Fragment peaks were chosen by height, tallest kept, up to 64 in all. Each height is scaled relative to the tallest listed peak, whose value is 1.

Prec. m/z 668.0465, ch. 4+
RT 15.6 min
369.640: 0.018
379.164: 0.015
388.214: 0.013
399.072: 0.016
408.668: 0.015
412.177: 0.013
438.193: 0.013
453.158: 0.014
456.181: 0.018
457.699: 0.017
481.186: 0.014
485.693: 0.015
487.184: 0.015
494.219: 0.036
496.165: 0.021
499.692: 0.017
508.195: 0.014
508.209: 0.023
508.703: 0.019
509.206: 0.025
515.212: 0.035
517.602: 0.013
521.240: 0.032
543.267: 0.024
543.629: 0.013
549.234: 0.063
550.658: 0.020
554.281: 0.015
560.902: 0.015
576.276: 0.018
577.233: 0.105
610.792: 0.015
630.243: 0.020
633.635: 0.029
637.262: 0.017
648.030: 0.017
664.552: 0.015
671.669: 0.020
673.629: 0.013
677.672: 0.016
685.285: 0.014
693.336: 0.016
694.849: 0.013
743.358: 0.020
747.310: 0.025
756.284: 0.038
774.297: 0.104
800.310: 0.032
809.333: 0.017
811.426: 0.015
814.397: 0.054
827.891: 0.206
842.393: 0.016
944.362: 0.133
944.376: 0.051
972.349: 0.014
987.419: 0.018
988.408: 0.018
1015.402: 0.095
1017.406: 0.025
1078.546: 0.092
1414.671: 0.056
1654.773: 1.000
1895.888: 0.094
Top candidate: GHSAEISDM[Oxidation]AVNYENTLIAAGSC[Carbamidomethyl]DK, probability 60%
Peaks accounted for:
369.640: 0.018 = unknown
379.164: 0.015 = unknown
388.214: 0.013 = unknown
399.072: 0.016 = unknown
408.668: 0.015 = unknown
412.177: 0.013 = unknown
438.193: 0.013 = unknown
453.158: 0.014 = unknown
456.181: 0.018 = unknown
457.699: 0.017 = unknown
481.186: 0.014 = unknown
485.693: 0.015 = unknown
487.184: 0.015 = unknown
494.219: 0.036 = unknown
496.165: 0.021 = unknown
499.692: 0.017 = unknown
508.195: 0.014 = unknown
508.209: 0.023 = b10++
508.703: 0.019 = unknown
509.206: 0.025 = y4
515.212: 0.035 = unknown
517.602: 0.013 = unknown
521.240: 0.032 = unknown
543.267: 0.024 = unknown
543.629: 0.013 = unknown
549.234: 0.063 = unknown
550.658: 0.020 = unknown
554.281: 0.015 = unknown
560.902: 0.015 = unknown
576.276: 0.018 = unknown
577.233: 0.105 = unknown
610.792: 0.015 = unknown
630.243: 0.020 = unknown
633.635: 0.029 = unknown
637.262: 0.017 = y6
648.030: 0.017 = unknown
664.552: 0.015 = unknown
671.669: 0.020 = unknown
673.629: 0.013 = unknown
677.672: 0.016 = unknown
685.285: 0.014 = unknown
693.336: 0.016 = unknown
694.849: 0.013 = unknown
743.358: 0.020 = unknown
747.310: 0.025 = unknown
756.284: 0.038 = unknown
774.297: 0.104 = unknown
800.310: 0.032 = unknown
809.333: 0.017 = b15-NH3++
811.426: 0.015 = unknown
814.397: 0.054 = unknown
827.891: 0.206 = y15++
842.393: 0.016 = unknown
944.362: 0.133 = unknown
944.376: 0.051 = b9
972.349: 0.014 = unknown
987.419: 0.018 = a10
988.408: 0.018 = unknown
1015.402: 0.095 = b10
1017.406: 0.025 = unknown
1078.546: 0.092 = unknown
1414.671: 0.056 = unknown
1654.773: 1.000 = y15
1895.888: 0.094 = unknown

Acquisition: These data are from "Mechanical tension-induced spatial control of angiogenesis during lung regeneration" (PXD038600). Source organism: Mus musculus. Conditions of this sample: strain: C57BL/6; material: lung; extract: extracellular matrix. The sample was digested using trypsin. The peptides were measured on Q Exactive HF.